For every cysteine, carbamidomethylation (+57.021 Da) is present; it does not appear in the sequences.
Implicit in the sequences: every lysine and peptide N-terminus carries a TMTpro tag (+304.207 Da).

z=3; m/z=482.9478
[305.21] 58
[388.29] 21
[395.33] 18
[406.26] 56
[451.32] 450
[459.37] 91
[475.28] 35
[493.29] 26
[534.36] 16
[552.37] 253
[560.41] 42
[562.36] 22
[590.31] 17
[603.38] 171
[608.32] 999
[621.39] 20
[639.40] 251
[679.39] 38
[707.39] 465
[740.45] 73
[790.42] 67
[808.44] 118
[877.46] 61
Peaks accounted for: {"305.21": "whole tag", "406.26": "b1", "451.32": "y1", "475.28": "b2-H2O", "493.29": "b2", "534.36": "y2-H2O", "552.37": "y2", "590.31": "b3-H2O", "608.32": "b3", "621.39": "y3-H2O", "639.40": "y3", "679.39": "a4", "707.39": "b4", "740.45": "y4", "790.42": "b5-H2O", "808.44": "b5", "877.46": "b6-H2O"}
Rank 1: TSDVTSTK (prob. 99%)
Molecular formula: C49[13C]14H109N11[15N]4O22
Monoisotopic mass: 1445.8223 Da
Mass error: -0.5 ppm
Backbone bonds with an ion: 7 of 7
Source protein: Probable ATP-dependent RNA helicase DDX6 (DDX6, P26196)
Protein's organism: Homo sapiens
Neutral mass: 1445.822 Da

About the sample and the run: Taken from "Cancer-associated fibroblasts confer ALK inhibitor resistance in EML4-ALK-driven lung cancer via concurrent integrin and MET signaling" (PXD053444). Biological source: Homo sapiens. Recorded for this sample: run type: fraction series; extract: whole proteome (no phospho-enrichment); tmt channels: vehicle (DMSO) or ALK inhibitor (AL1), monoculture or coculture with fibroblasts, 4 replicates each; fraction: 12. Digestion enzyme: trypsin. Data were collected on Q Exactive.